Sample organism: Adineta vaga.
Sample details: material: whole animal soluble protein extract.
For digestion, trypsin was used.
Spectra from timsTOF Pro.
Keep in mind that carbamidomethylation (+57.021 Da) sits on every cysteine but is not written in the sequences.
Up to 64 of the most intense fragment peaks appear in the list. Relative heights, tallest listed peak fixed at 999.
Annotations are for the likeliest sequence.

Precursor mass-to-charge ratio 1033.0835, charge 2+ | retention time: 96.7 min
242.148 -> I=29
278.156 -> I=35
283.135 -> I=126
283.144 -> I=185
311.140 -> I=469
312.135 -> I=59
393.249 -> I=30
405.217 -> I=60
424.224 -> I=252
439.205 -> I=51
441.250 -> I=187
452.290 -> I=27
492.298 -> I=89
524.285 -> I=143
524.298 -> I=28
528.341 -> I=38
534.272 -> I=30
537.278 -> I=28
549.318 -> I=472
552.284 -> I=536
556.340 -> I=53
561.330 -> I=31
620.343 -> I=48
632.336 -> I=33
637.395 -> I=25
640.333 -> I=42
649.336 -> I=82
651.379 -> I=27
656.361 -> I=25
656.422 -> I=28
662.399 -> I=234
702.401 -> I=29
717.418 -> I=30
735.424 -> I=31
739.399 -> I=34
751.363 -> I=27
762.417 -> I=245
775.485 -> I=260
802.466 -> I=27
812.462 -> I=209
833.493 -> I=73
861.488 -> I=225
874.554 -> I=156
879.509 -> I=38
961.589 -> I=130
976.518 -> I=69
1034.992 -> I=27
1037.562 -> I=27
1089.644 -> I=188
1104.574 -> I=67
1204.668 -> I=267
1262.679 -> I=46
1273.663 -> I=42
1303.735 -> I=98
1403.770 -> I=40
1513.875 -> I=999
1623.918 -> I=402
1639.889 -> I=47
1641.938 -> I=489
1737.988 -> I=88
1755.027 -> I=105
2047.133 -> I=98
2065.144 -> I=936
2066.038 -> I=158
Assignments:
| m/z | ion |
|---|---|
| 242.148 | int. IQ |
| 283.144 | a2 |
| 311.140 | b2 |
| 405.217 | int. YIQ |
| 424.224 | b3 |
| 452.290 | int. IQPL |
| 492.298 | y4 |
| 524.285 | a4 |
| 534.272 | b4-H2O |
| 549.318 | y5 |
| 552.284 | b4 |
| 649.336 | b5 |
| 662.399 | y6 |
| 702.401 | b12++ |
| 762.417 | b6 |
| 775.485 | y7 |
| 812.462 | y15-H2O++ |
| 874.554 | y8 |
| 961.589 | y9 |
| 1104.574 | b9 |
| 1273.663 | b11-NH3 |
| 1303.735 | y12 |
| 1403.770 | b12 |
| 1513.875 | y14 |
| 1623.918 | y15-H2O |
| 1641.938 | y15 |
| 1737.988 | y16-NH3 |
| 1755.027 | y16 |
Candidate: FYIQPLADRSVLIGGFLR
Probability correct: 0.99
Modifications: none
Molecular formula: C98H153N25O24
Theoretical neutral mass: 2064.1520 Da
Precursor mass error: +0.2 ppm
Cleavages seen: 11 of 17
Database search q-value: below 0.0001